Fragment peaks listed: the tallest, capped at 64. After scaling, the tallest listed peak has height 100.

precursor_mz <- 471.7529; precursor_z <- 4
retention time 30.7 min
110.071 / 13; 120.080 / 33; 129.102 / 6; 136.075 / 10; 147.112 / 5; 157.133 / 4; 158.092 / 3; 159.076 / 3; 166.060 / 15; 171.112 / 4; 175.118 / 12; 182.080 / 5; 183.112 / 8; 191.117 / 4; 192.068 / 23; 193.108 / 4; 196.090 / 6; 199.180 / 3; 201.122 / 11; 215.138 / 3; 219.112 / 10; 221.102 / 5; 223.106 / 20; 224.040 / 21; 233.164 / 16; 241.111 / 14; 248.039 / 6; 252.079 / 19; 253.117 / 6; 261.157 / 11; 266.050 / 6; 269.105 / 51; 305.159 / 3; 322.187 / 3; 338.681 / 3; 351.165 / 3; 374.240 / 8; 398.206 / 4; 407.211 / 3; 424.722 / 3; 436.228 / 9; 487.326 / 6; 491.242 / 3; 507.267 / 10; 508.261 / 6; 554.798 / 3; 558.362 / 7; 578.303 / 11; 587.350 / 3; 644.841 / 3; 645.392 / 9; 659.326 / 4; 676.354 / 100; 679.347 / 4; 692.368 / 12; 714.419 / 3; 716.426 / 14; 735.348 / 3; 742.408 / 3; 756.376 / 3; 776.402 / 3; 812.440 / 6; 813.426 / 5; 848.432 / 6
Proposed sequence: FLLASRPHGEPTAANFR (high, 99%)
PTMs: none
Elemental formula: C85H130N26O23
Mass error: +1.2 ppm
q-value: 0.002
Residues whose order the peaks leave open: F1-L2, A4-E10
Ions assigned:
110.071 / 13 (immonium H); 120.080 / 33 (immonium F); 129.102 / 6 (none); 136.075 / 10 (none); 147.112 / 5 (none); 157.133 / 4 (none); 158.092 / 3 (y(1)-NH3); 159.076 / 3 (none); 166.060 / 15 (none); 171.112 / 4 (none); 175.118 / 12 (y(1)); 182.080 / 5 (none); 183.112 / 8 (none); 191.117 / 4 (none); 192.068 / 23 (none); 193.108 / 4 (none); 196.090 / 6 (none); 199.180 / 3 (none); 201.122 / 11 (none); 215.138 / 3 (none); 219.112 / 10 (none); 221.102 / 5 (none); 223.106 / 20 (none); 224.040 / 21 (none); 233.164 / 16 (a(2)); 241.111 / 14 (none); 248.039 / 6 (none); 252.079 / 19 (none); 253.117 / 6 (none); 261.157 / 11 (b(2)); 266.050 / 6 (none); 269.105 / 51 (none); 305.159 / 3 (y(2)-NH3); 322.187 / 3 (y(2)); 338.681 / 3 (none); 351.165 / 3 (none); 374.240 / 8 (b(3)); 398.206 / 4 (none); 407.211 / 3 (none); 424.722 / 3 (none); 436.228 / 9 (y(3)); 487.326 / 6 (none); 491.242 / 3 (none); 507.267 / 10 (y(4)); 508.261 / 6 (none); 554.798 / 3 (b(10)++); 558.362 / 7 (none); 578.303 / 11 (y(5)); 587.350 / 3 (none); 644.841 / 3 (b(12)-H2O++); 645.392 / 9 (none); 659.326 / 4 (none); 676.354 / 100 (none); 679.347 / 4 (y(6)); 692.368 / 12 (none); 714.419 / 3 (none); 716.426 / 14 (none); 735.348 / 3 (none); 742.408 / 3 (none); 756.376 / 3 (none); 776.402 / 3 (y(7)); 812.440 / 6 (none); 813.426 / 5 (none); 848.432 / 6 (none)

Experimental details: Digested with trypsin. The mass spectrometer was Q Exactive HF.